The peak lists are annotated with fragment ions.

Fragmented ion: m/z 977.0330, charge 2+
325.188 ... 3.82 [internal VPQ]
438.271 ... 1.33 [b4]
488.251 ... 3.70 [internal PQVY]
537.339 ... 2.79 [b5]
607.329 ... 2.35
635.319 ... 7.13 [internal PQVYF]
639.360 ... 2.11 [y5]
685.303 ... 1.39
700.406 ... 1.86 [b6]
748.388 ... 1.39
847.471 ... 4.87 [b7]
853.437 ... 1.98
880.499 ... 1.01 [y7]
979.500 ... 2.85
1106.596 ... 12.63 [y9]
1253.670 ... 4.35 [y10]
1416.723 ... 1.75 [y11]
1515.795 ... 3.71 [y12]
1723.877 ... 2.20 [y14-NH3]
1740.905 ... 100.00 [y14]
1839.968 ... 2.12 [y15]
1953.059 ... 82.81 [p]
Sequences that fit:
#1 LVPQVYFPEQIHDVIR - almost certain
Chemical formula: C92H141N23O24
Calculated monoisotopic mass: 1952.0520 Da
Error: -0.3 ppm
Bonds covered: 8 of 15
Protein: Neutral cholesterol ester hydrolase 1 (Nceh1, Q8BLF1)
Residues: 149-164
Precursor neutral mass: 1952.051 Da

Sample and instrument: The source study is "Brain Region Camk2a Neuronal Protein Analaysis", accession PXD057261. Species of origin: Mus musculus. Camk2a+ excitatory neurons in mice were labelled in vivo with a cell-type-specific BONCAT tool (mutant PheRS expressed under Camk2a-Cre), brain regions were dissected, and labelled nascent proteins were enriched and analysed by LC-MS. These runs compare cortex from a BONCAT transgenic mouse with a wild-type background control to identify labelled neuronal proteins. Sample details: extract: BONCAT-labelled protein enrichment (DBCO beads). Cleavage enzyme: trypsin. MS used: timsTOF Pro.